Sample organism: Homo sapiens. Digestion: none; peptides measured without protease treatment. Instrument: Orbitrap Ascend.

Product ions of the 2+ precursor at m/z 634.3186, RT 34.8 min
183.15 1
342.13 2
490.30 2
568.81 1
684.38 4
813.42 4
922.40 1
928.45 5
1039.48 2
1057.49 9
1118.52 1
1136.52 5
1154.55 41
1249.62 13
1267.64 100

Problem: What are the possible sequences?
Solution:
- LPEDEGHTRTL [99%]

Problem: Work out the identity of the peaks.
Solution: y10 (1154.55), y9 (1057.49), y8 (928.45), y7 (813.42), y6 (684.38), y9-H2O (1039.48), y4 (490.30), PED internal (342.13), b10-H2O (1118.52), a2 (183.15)

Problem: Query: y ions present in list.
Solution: y4, y6, y7, y8, y9 and y10.

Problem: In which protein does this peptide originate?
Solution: Bromodomain-containing protein 7 (BRD7, Q9NPI1), residues 483 to 493.

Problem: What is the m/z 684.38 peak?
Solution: Ion: y6. m/z: 684.38. Corresponds to the last 6 residues (GHTRTL), charge 1+.

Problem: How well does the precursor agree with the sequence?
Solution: By calculation the m/z is 634.3175, which means an error of +1.7 ppm.